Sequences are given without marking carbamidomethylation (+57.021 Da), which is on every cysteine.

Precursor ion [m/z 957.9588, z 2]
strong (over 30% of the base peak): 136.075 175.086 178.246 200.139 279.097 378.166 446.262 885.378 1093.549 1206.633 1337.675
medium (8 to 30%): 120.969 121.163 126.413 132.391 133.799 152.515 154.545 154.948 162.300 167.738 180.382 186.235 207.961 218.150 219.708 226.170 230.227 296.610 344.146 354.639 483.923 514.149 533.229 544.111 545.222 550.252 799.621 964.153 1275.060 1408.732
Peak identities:
136.08: imm(Y)
200.14: y2-H2O+
218.15: y2+
279.10: b2+
344.15: internal DVE
378.17: b3+
446.26: y4+
1093.55: y10+
1206.63: y11+
1337.68: y12+
Shortlist:
- YDVEAMLGANEIYDLAK 0.99
Modified residues: none
Intensity explained: 39%
Backbone bonds with an ion: 7 of 16
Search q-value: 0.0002
Residues whose order the peaks leave open: Y1-D2, E4-A5, G8-Y13, D14-L15, A16-K17

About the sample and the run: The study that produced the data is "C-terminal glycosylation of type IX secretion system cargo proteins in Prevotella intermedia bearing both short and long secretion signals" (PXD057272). This sample is of Prevotella intermedia ATCC 25611 = DSM 20706 origin. Peptides were produced with trypsin as the protease. How were the spectra acquired? On Orbitrap Fusion Lumos, using HCD.